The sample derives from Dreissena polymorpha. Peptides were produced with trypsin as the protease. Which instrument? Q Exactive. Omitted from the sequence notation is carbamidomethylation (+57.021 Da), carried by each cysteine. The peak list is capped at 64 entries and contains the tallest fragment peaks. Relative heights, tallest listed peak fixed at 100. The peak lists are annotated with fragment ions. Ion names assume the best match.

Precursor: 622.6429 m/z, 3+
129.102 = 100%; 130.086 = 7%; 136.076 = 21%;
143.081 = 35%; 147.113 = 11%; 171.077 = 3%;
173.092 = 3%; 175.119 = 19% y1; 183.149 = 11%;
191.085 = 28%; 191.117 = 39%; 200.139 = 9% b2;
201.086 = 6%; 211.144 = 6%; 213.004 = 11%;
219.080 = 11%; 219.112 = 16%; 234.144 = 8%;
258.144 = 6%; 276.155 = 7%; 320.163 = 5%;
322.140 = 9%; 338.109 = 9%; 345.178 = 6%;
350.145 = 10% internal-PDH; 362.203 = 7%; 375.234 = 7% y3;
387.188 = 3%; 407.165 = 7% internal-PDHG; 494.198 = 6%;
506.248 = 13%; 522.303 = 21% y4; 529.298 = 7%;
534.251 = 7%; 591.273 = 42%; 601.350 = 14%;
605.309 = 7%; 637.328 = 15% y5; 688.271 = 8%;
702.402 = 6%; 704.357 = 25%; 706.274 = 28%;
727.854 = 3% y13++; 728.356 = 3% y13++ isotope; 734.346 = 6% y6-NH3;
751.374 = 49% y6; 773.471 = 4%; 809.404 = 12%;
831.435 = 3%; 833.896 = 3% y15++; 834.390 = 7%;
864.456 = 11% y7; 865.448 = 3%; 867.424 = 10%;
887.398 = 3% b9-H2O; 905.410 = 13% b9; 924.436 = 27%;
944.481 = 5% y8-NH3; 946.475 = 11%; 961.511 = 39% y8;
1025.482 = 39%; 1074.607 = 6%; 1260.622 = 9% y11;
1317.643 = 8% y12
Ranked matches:
1. AKPDHGPSDPLNDFTVR 0.99
Modifications: none; Formula: C81H124N24O27; Precursor error: +0.1 ppm; Matched intensity: 27%; Bond coverage: 11 of 16; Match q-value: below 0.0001; Protein match: non-specific serine/threonine protein kinase (DPMN_097458, A0A9D4LBT6); Protein positions: 43-59; Protein's organism: Dreissena polymorpha; Residues the ladder does not order: A1-K2, P3-D4, P7-D9, T15-V16